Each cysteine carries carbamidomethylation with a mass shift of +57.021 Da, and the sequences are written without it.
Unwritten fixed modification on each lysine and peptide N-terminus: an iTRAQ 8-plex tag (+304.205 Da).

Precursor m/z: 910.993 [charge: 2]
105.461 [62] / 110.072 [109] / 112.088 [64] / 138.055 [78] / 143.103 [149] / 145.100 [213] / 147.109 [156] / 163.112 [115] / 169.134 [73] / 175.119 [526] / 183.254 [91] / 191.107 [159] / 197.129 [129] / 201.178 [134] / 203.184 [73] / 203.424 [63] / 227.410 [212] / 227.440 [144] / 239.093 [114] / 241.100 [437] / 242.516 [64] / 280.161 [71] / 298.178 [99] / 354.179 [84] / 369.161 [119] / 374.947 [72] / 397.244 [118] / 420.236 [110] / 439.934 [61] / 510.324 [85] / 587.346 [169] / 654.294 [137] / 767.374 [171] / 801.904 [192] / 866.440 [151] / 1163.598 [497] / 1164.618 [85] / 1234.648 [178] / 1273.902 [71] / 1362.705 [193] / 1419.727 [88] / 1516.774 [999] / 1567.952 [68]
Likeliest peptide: PGQAPVTVIYGGSDR - 99%
Mods: only the fixed ones
Calculated mass: 1819.9735 Da
Intensity explained: 35%
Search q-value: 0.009
Observed mass: 1819.971 Da
Residues whose order the peaks leave open: P5-T7, Y10-D14
Peak identities:
175.119 y_1+
1163.598 y_11+
1362.705 y_13+
1234.648 y_12+
767.374 y_7+
587.346 b_3+
866.440 y_8+
654.294 y_6+
397.244 internal PVTV
298.178 internal PVT
1419.727 y_14+
354.179 internal GQAP
112.088 imm. R-NH3

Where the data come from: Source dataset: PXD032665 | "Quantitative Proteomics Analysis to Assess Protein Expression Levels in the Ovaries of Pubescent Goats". Taxon: Capra hircus. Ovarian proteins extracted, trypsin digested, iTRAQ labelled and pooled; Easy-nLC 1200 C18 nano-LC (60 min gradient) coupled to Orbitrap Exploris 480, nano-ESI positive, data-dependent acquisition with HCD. Conditions of this sample: strain: Anhui white goat; material: ovary; itraq mix: prepubertal and pubertal ovaries. Protein cleavage by trypsin.